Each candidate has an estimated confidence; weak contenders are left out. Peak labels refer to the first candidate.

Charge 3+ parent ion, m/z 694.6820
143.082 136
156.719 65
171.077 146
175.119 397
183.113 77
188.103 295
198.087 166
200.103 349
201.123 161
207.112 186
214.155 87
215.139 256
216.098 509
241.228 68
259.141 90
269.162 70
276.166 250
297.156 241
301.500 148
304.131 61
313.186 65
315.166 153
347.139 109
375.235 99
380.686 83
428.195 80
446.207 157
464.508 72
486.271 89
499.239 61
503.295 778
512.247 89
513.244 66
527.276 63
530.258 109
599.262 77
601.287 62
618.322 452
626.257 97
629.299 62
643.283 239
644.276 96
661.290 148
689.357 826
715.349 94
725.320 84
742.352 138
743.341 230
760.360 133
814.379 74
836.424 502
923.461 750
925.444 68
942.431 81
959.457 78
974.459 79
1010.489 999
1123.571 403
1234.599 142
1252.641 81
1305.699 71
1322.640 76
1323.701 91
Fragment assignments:
y1 +R 175.119
y2 +T 276.166
y3 +V 375.235
y4 +Q 503.295
y5 +D 618.322
y6 +A 689.357
y7 +F 836.424
y8 +S 923.461
y9 +S 1010.489
y10 +L 1123.571
b2 +NT 216.098
b3 +V 315.166
b5 +NT 530.258
b6 +M 661.290
b7 +V 760.360
b9 +AQ 959.457
y2-NH3 259.141
y4-NH3 486.271
y5-NH3 601.287
y11-NH3 1234.599
y17-NH3++ 925.444
b2-H2O 198.087
b3-H2O 297.156
b5-H2O 512.247
b6-H2O 643.283
b6-NH3 644.276
b7-H2O 742.352
b7-NH3 743.341
b8-NH3 814.379
b9-NH3 942.431
a2 188.103
internal TV-H2O 183.113
internal AQ 200.103
internal TV 201.123
internal AQL 313.186
internal NTM 347.139
internal VNTM 446.207
Top candidate: NTVNTMVAQLSSFADQVTR (prob. 99%)
Molecular formula: C87H144N26O31S | Calculated monoisotopic mass: 2081.0212 Da | Precursor error: +1.4 ppm | Matched intensity: 80% | Cleavages seen: 15 of 18 | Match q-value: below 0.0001 | Protein match: histidine kinase (OGH68_27195, A0ABY6IFS0) | Position in protein: 538-556 | Taxon: Streptomyces peucetius

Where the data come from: Biological source: Streptomyces peucetius subsp. caesius. Proteins were proteolysed with trypsin. The fragmentation method was HCD, and the measurements were made on Q Exactive HF.